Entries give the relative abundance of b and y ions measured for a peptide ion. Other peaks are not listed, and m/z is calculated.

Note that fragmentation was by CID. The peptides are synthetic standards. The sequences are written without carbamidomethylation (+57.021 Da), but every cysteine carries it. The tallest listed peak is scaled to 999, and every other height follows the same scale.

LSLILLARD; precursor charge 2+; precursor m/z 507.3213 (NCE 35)
201.123	10	b2
290.146	110	y2
314.207	60	b3
361.183	270	y3
427.292	350	b4
440.803	999	b8^2
450.779	40	y8^2
474.267	340	y4
540.376	150	b5
587.351	280	y5
653.460	160	b6
700.435	80	y6
724.497	60	b7
880.598	100	b8
900.551	20	y8

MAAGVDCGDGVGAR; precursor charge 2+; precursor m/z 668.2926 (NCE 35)
203.085	10	b2
246.156	20	y2
274.122	70	b3
303.178	170	y3
316.162	20	y7^2
331.143	60	b4
396.177	10	y8^2
402.246	150	y4
430.212	180	b5
453.690	20	y9^2
459.267	180	y5
503.225	30	y10^2
531.735	50	y11^2
545.239	130	b6
567.254	839	y12^2
574.294	60	y6
602.772	100	y13^2
631.316	190	y7
705.269	50	b7
762.291	30	b8
791.346	320	y8
877.318	110	b9
906.373	999	y9
934.339	30	b10
1005.442	120	y10
1033.408	130	b11
1062.463	290	y11
1090.429	20	b12
1133.500	140	y12
1161.466	30	b13
1204.537	20	y13

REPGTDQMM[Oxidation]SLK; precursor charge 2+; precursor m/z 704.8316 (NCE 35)
260.197	50	y2
286.151	250	b2
347.229	120	y3
383.204	10	b3
392.683	20	b7^2
440.225	30	b4
458.203	60	b8^2
494.264	60	y4
513.733	20	y9^2
531.721	70	b9^2
541.273	60	b5
562.260	40	y10^2
575.237	90	b10^2
625.305	50	y5
626.781	20	y11^2
631.779	50	b11^2
656.300	999	b6
753.363	380	y6
784.358	160	b7
868.390	30	y7
915.399	240	b8
969.438	10	y8
1062.434	120	b9
1123.512	250	y10
1149.466	120	b10
1252.555	30	y11
1262.550	240	b11

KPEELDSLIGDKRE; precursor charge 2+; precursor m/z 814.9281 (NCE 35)
304.162	24	y2
432.257	755	y3
459.256	24	y8^2
516.770	24	y9^2
597.324	49	b5
604.305	122	y5
637.833	97	y11^2
663.351	24	b12^2
702.354	219	y12^2
712.351	366	b6
717.389	244	y6
741.402	999	b13^2
750.881	804	y13^2
799.383	49	b7
830.473	49	y7
912.467	97	b8
917.505	487	y8
1025.551	146	b9
1032.532	122	y9
1082.573	24	b10
1145.616	97	y10
1197.600	536	b11
1274.659	97	y11
1403.701	97	y12
1500.754	49	y13

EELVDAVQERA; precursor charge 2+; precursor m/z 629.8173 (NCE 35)
246.156	50	y2
259.092	70	b2
372.177	100	b3
375.199	160	y3
444.233	50	y8^2
471.245	100	b4
500.775	100	y9^2
503.257	719	y4
565.296	40	y10^2
585.293	460	b10^2
586.272	80	b5
602.326	360	y5
657.309	70	b6
673.363	290	y6
756.377	140	b7
788.390	999	y7
884.436	40	b8
887.458	260	y8
1000.542	120	y9
1013.479	40	b9

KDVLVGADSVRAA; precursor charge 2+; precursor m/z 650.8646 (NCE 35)
244.129	90	b2
317.193	30	y3
342.208	20	b7^2
343.198	130	b3
345.182	10	y7^2
373.693	10	y8^2
399.721	20	b8^2
416.262	40	y4
423.227	20	y9^2
443.237	20	b9^2
456.282	170	b4
479.769	30	y10^2
492.772	20	b10^2
503.294	240	y5
529.304	40	y11^2
555.350	350	b5
570.822	320	b11^2
586.817	110	y12^2
606.341	759	b12^2
612.372	110	b6
618.321	220	y6
683.409	90	b7
689.358	110	y7
746.379	999	y8
798.436	160	b8
845.448	519	y9
885.468	30	b9
958.532	230	y10
984.536	40	b10
1057.600	130	y11
1140.637	30	b11
1172.627	200	y12

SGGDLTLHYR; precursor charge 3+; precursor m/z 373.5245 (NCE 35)
145.061	80	b2
202.082	10	b3
238.124	30	y3^2
294.666	10	y4^2
317.109	30	b4
338.182	30	y2
345.190	60	y5^2
401.732	90	y6^2
459.246	70	y7^2
475.241	40	y3
487.756	999	y8^2
516.267	659	y9^2
588.325	20	y4
689.373	20	y5

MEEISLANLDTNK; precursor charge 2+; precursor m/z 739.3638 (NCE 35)
261.090	210	b2
362.203	130	y3
390.133	350	b3
477.230	450	y4
503.217	280	b4
544.801	20	y10^2
590.249	300	b5
609.322	60	y11^2
673.844	30	y12^2
703.333	250	b6
704.357	559	y6
774.370	170	b7
775.394	899	y7
888.413	430	b8
975.511	999	y9
1001.497	220	b9
1088.595	240	y10
1116.524	140	b10
1217.572	280	b11
1331.615	30	b12
1346.680	20	y12